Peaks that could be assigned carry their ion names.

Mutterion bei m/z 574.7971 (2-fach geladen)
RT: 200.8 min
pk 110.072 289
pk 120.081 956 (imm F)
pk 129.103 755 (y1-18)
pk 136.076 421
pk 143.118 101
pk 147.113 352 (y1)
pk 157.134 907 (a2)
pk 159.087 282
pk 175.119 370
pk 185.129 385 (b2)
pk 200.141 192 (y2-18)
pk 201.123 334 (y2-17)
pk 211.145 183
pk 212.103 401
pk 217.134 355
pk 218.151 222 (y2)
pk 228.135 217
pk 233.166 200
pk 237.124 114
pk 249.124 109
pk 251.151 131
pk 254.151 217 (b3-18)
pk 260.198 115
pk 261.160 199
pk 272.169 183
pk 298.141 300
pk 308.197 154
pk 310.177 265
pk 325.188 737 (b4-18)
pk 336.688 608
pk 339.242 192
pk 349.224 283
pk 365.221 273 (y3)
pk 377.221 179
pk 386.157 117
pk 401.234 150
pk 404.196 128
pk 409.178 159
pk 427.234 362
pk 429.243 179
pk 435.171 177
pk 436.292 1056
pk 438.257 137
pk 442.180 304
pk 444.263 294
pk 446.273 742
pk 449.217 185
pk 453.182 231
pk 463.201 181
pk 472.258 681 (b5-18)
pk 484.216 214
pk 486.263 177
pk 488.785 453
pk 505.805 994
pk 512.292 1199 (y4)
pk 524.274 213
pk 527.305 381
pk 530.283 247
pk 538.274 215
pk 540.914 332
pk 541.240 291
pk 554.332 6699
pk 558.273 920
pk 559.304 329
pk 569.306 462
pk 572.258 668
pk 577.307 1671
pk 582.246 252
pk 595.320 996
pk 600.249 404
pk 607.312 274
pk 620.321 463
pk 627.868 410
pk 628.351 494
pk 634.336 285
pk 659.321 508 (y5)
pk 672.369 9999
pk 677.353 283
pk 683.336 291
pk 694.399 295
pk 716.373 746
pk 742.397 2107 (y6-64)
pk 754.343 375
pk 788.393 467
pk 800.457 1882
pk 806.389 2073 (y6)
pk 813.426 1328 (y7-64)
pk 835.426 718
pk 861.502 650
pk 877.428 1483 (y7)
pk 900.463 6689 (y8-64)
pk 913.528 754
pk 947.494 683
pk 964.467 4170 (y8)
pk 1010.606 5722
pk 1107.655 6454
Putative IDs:
- ALSAFM(+15.99)FFAK (prob. 99%)
Mods: oxidation on M6
Calculated mass: 1147.5736 Da
Matched intensity: 31%
Cleavages seen: 8 of 9
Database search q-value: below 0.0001

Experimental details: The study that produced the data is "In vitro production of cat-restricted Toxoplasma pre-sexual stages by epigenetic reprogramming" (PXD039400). Organisms in this study: Homo sapiens and Toxoplasma gondii RH. Sample conditions: strain: RH AP2XII-1 mAID / AP2XI-2 mAID; material: infected human foreskin fibroblast cells; genotype: AP2XII-1 and AP2XI-2 conditional double knockdown (auxin-inducible degron); treatment: indole-3-acetic acid (AP2 depletion); time: 48 h; medium: DMEM with 10% fetal bovine serum. Digest: trypsin. Acquisition instrument: Q Exactive HF.